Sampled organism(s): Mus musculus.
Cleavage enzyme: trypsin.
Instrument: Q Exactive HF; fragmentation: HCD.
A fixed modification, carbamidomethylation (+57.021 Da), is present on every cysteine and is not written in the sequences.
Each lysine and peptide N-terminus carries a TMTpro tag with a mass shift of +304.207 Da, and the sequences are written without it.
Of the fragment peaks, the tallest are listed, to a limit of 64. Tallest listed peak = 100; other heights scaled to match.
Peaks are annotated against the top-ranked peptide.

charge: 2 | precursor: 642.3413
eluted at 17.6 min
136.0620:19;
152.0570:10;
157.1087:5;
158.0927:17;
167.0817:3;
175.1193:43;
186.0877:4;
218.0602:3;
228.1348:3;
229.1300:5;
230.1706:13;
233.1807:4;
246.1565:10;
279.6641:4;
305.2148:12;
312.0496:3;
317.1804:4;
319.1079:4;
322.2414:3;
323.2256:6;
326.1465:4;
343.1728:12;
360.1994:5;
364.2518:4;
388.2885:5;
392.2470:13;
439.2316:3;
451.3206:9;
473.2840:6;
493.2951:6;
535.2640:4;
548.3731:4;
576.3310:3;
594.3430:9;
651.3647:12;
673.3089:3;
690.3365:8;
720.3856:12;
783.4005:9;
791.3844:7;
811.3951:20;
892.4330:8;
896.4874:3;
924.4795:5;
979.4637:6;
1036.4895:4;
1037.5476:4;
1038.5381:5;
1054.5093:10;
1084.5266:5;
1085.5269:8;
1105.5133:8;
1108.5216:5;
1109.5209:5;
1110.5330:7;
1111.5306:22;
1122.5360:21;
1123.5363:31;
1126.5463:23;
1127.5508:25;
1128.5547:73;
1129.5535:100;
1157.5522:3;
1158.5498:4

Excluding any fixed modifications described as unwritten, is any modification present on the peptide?
No modification to report.

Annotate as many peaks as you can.
y1 +R = 175.12; y2 +A = 246.16; y3 +N = 360.20; y4 +L = 473.28; y6 +GC = 690.34; y7 +T = 791.38; y8 +T = 892.43; b1 +S = 392.25; b2 +T = 493.30; b3 +T = 594.34; b4 +G = 651.36; b5 +C = 811.40; b6 +L = 924.48; y1-H2O = 157.11; y1-NH3 = 158.09; y2-NH3 = 229.13; y3-NH3 = 343.17; y6-NH3 = 673.31; b3-H2O = 576.33; a1 = 364.25; a5 = 783.40; a6 = 896.49; int TGC = 319.11; cleaved tag = 305.21

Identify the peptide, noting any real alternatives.
STTGCLNAR 99%

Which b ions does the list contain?
b1, b2, b3, b4, b5 and b6.

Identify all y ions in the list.
y1, y2, y3, y4, y6, y7 and y8.

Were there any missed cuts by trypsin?
Missed cleavages: none.

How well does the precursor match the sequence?
A theoretical m/z of 642.3385 puts the error at +4.4 ppm.